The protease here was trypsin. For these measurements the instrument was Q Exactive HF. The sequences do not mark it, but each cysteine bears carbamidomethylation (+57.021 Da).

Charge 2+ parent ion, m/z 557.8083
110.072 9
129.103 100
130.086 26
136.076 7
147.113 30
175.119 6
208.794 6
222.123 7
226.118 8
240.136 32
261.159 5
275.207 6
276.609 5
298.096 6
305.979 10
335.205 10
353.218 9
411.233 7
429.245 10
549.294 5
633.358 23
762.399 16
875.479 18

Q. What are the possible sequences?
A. (pyro)-QKLETQEKK (99%)

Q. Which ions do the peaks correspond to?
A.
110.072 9 unassigned
129.103 100 y(1)-H2O+
130.086 26 y(1)-NH3+
136.076 7 unassigned
147.113 30 y(1)+
175.119 6 unassigned
208.794 6 unassigned
222.123 7 b(2)-H2O+
226.118 8 unassigned
240.136 32 b(2)+
261.159 5 unassigned
275.207 6 y(2)+
276.609 5 unassigned
298.096 6 unassigned
305.979 10 unassigned
335.205 10 b(3)-H2O+
353.218 9 b(3)+
411.233 7 unassigned
429.245 10 y(7)-H2O++
549.294 5 p-NH3++
633.358 23 y(5)+
762.399 16 y(6)+
875.479 18 y(7)+

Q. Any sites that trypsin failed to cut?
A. Count: 2. Location: after K2 and K8.

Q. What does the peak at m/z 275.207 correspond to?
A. The peak at m/z 275.207 is the ion y(2)+, which here means the last 2 residues (KK), charge 1+.

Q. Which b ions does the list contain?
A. b2 and b3.